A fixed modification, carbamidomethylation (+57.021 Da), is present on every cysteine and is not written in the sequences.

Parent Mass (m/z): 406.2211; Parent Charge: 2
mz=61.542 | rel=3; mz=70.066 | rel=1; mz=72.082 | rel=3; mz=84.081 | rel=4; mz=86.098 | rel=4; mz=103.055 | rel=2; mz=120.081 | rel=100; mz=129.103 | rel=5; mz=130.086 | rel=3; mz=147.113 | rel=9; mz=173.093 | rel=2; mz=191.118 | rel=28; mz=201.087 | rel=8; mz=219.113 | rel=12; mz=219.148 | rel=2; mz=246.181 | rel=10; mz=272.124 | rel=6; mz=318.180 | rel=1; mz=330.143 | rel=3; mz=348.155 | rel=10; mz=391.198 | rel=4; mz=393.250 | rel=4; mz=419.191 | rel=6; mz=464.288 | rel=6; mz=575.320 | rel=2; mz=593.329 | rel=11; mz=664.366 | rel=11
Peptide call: FAEAFVK (0.99)
Modifications: none
Formula: C40H58N8O10
Calculated mass: 810.4276 Da
Precursor mass error: +0.1 ppm
Explained intensity: 95%
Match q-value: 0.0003
Order not shown by the fragments: none
Peak identities:
ion	m/z
immonium V	72.082
immonium K-NH3	84.081
immonium F	120.081
y1-H2O	129.103
y1-NH3	130.086
y1	147.113
internal-AE-CO	173.093
a2	191.118
internal-AE	201.087
b2	219.113
y2	246.181
internal-AEA	272.124
internal-AFV	318.180
b3-H2O	330.143
b3	348.155
a4	391.198
y3	393.250
b4	419.191
y4	464.288
y5-H2O	575.320
y5	593.329
y6	664.366

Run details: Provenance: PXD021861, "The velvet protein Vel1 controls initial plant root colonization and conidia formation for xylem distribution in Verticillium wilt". Sample organism: Verticillium dahliae JR2. Digestion enzyme: trypsin. Instrument used: Q Exactive HF. Charge deconvolution was applied to those fragments whose charge was readable.